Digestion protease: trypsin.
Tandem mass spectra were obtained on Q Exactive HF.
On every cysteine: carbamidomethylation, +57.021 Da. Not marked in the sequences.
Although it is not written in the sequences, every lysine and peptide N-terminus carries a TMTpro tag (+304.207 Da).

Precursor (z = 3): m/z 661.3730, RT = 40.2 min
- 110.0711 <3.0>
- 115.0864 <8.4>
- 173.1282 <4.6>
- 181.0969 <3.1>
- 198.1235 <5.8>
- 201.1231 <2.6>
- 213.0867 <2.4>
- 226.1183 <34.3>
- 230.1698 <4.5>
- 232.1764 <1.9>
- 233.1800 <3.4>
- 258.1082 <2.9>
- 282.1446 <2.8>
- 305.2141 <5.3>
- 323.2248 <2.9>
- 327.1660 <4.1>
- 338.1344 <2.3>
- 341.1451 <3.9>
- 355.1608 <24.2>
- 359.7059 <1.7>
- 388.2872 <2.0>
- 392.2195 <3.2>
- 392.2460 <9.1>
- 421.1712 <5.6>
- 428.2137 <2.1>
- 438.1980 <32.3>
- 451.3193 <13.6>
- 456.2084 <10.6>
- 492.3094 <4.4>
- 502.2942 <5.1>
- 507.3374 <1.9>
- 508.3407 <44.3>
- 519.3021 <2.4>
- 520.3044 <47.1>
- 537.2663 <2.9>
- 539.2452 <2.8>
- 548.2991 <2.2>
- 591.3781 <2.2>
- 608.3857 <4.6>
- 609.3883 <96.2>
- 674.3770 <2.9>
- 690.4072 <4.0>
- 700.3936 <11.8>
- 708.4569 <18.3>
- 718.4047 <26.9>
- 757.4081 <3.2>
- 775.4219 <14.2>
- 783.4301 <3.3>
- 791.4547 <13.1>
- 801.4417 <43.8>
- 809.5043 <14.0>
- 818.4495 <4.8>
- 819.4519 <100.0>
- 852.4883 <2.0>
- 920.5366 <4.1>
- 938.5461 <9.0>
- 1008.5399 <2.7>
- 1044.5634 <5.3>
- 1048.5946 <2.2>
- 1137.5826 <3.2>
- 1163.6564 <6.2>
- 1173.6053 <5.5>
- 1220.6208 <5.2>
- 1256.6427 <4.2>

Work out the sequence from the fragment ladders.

Precursor m/z = 661.3730, charge = 3+, neutral mass = 1981.097 Da.

y ions: C-terminus first, starting mass water plus a proton (19.018):
y1 451.3193: +432.3015 = K(+304.21)
y2 508.3407: +57.0214 = G
y3 609.3883: +101.0476 = T
y4 708.4569: +99.0686 = V
y5 809.5043: +101.0474 = T
y6 938.5461: +129.0418 = E
y8 1163.6564: +225.1103 = a gap (could be P + Q, in either order)
The whole peptide (MH+) lies 818.45 above the last y ion, matching an unread stretch

Starting from a proton (1.007), the b series reads from the N-terminus:
b1 392.2460: +391.2387 = S with the terminal +304.21
b2 520.3044: +128.0584 = Q
b4 718.4047: +198.1003 = a gap (could be P + T, in either order)
b5 819.4519: +101.0472 = T
b7 1044.5634: +225.1115 = a gap (could be P + Q, in either order)
b8 1173.6053: +129.0419 = E

From these steps alone: SQ(198.1003 Da)T(225.1115 Da)ETVTGK.

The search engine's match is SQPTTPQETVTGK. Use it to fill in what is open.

198.1003 Da is PT, whose residues add up to 198.100.
225.1115 Da is PQ, whose residues add up to 225.111.
Total: 1981.098 Da calculated, 1981.097 Da from the precursor.

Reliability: 99%
Labelled peaks:
173.1282 → int. TV-CO
198.1235 → int. QP-CO
201.1231 → int. TV
226.1183 → int. QP
258.1082 → int. QE
305.2141 → whole tag
327.1660 → int. QPT
355.1608 → int. PQE
392.2460 → b1
428.2137 → int. QPTT
451.3193 → y1
456.2084 → int. TPQE
492.3094 → a2
502.2942 → b2-H2O
508.3407 → y2
520.3044 → b2
591.3781 → y3-H2O
609.3883 → y3
674.3770 → y10-H2O²⁺
690.4072 → a4
700.3936 → b4-H2O
708.4569 → y4
718.4047 → b4
791.4547 → a5
801.4417 → b5-H2O
809.5043 → y5
819.4519 → b5
920.5366 → y6-H2O
938.5461 → y6
1044.5634 → b7
1048.5946 → y7-H2O
1163.6564 → y8
1173.6053 → b8
1256.6427 → b9-H2O